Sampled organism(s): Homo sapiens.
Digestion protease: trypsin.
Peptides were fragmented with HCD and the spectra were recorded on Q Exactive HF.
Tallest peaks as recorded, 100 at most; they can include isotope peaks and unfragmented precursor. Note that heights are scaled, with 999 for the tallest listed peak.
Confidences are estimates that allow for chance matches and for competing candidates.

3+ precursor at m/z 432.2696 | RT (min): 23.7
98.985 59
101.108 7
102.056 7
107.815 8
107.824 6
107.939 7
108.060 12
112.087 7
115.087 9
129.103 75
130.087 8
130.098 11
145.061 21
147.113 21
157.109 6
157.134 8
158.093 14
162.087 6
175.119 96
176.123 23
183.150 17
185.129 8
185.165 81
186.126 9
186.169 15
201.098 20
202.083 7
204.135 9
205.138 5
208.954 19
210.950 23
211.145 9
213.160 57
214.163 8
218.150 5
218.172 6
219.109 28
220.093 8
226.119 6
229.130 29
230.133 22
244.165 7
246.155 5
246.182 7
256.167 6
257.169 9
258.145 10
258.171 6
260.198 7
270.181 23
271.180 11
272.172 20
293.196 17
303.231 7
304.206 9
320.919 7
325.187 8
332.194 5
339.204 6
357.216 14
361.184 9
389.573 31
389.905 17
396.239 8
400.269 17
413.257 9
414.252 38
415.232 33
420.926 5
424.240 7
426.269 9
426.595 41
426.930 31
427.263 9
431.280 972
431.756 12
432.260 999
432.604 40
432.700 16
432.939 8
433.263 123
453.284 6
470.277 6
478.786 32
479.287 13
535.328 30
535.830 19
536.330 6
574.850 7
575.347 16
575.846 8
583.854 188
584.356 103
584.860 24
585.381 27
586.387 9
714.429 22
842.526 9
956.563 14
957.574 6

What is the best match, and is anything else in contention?
KPLNKEGKKPR
Confidence in the match: high
Competing matches: none

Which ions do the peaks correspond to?
175.12: y(1), 272.17: y(2), 400.27: y(3), 585.38: y(5), 293.20: y(5)(2+), 714.43: y(6), 842.53: y(7), 956.56: y(8), 478.79: y(8)(2+), 535.33: y(9)(2+), 583.85: y(10)(2+), 389.57: y(10)(3+), 453.28: b(4), 157.11: y(1)-18, 158.09: y(1)-17, 413.26: y(7)-17(2+), 470.28: y(8)-17(2+), 574.85: y(10)-18(2+), 575.35: y(10)-17(2+), 101.11: a(1), 426.27: prec-18(3+), 426.60: prec-17(3+), 325.19: int. PLN, 102.06: imm E, 112.09: imm R-17, 176.12: y(1)+i, 389.91: y(10)(3+)+i, 426.93: prec-17(3+)+i, 427.26: prec-17(3+)+2i, 479.29: y(8)(2+)+i, 535.83: y(9)(2+)+i, 536.33: y(9)(2+)+2i, 575.85: y(10)-17(2+)+i, 584.36: y(10)(2+)+i, 584.86: y(10)(2+)+2i, 586.39: y(5)+i, 957.57: y(8)+i